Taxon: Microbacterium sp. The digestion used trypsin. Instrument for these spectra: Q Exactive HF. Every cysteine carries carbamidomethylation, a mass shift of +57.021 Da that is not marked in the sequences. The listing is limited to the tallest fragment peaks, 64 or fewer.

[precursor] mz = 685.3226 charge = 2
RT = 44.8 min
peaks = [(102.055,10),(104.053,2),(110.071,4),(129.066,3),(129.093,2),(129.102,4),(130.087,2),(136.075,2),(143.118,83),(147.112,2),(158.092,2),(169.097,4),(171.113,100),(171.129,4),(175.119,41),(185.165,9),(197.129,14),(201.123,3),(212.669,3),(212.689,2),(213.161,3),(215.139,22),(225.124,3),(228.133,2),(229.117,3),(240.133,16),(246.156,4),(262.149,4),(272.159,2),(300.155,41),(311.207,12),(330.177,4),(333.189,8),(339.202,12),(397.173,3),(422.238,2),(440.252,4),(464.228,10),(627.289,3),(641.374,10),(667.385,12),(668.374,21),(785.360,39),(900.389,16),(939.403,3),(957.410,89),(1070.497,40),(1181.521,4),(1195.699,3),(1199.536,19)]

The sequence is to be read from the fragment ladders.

For precursor m/z 685.3226 and charge 2+: neutral mass 1368.631 Da.

Reading the y ions from the C-terminus, with water plus a proton (19.018) as the start:
y1 175.119: +156.101 = R
y2 262.149: +87.030 = S
y3 333.189: +71.040 = A
y4 464.228: +131.039 = M
y5 627.289: +163.061 = Y
y7 785.360: +158.071 = possibly A + S, or G + T
y8 900.389: +115.029 = D
y9 957.410: +57.021 = G
y10 1070.497: +113.087 = L/I
y11 1199.536: +129.039 = E
Between the last y ion and the whole peptide (MH+): 170.10 = possibly A + V, or G + L/I

b-ion series, N-terminus onward, starting at 1.007 (a proton):
b2 171.113: +170.106 = possibly A + V, or G + L/I
b3 300.155: +129.042 = E

Sequence with mass gaps: (170.106 Da)ELGD(158.071 Da)YMASR. Leu and Ile weigh the same, so both are written L.

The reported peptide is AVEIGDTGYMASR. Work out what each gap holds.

170.106 Da is AV, whose residues add up to 170.106.
158.071 Da is TG, whose residues add up to 158.069.
Calculated mass 1368.634 Da; observed 1368.631 Da.

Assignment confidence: confident
Annotation: 102.055: immonium E; 104.053: immonium M; 136.075: immonium Y; 143.118: a2; 158.092: y1-NH3; 171.113: b2; 175.119: y1; 201.123: int(VE-CO); 229.117: int(VE); 262.149: y2; 272.159: a3; 300.155: b3; 333.189: y3; 464.228: y4; 627.289: y5; 785.360: y7; 900.389: y8; 939.403: y9-H2O; 957.410: y9; 1070.497: y10; 1181.521: y11-H2O; 1199.536: y11